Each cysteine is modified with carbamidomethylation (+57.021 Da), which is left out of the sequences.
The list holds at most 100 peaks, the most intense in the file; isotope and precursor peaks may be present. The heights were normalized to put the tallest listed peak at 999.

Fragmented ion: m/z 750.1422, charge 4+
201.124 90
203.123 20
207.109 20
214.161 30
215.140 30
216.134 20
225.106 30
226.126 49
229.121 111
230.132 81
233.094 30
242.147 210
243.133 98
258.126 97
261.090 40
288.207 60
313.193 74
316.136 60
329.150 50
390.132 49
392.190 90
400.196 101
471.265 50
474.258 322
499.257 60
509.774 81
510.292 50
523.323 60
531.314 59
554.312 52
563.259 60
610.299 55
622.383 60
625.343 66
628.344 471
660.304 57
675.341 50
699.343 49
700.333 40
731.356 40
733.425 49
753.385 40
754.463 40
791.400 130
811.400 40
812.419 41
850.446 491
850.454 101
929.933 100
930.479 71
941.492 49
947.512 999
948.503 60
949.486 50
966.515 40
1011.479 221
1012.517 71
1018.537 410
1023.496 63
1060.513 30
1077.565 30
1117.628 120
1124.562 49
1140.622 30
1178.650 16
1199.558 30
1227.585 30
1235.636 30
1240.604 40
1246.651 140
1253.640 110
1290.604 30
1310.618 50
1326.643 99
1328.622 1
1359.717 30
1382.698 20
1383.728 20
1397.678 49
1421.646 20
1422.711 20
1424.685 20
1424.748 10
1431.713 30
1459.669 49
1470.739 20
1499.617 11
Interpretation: AAVAWEPSKPLVMEEIEVAPPQAHEIR, 90%
PTMs: none | Elemental formula: C135H213N35O40S | Calculated monoisotopic mass: 2996.5430 Da | Precursor error: -1.1 ppm | Matched intensity: 42% | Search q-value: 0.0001 | From protein: S-(hydroxymethyl)glutathione dehydrogenase (LOC110497793, A0A8C7VV28) | Measured neutral mass: 2996.540 Da
Labelled peaks:
y2: 288.207
y4: 554.312
y5: 625.343
y7: 850.454
y8: 947.512
y8 2+: 474.258
y9: 1018.537
y9 2+: 509.774
y10: 1117.628
y11: 1246.651
y12: 1359.717
b3: 242.147
b4: 313.193
b5: 499.257
y8-NH3: 930.479
b6-H2O: 610.299
b15-NH3 2+: 811.400
internal MEE: 390.132
internal PSKPL: 523.323
internal PQAHE: 563.259
internal PLVMEE: 699.343

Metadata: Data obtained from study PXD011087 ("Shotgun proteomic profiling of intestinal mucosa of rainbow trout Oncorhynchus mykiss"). Species: Oncorhynchus mykiss. The sample: material: posterior intestinal mucosa; treatment: Yersinia ruckeri biotype 1 (CSF007-82) bath exposure; time: 3 days post exposure; extract: FASP tryptic digest. Digestion of the proteins employed trypsin. The experiment used TripleTOF 5600 as its mass spectrometer.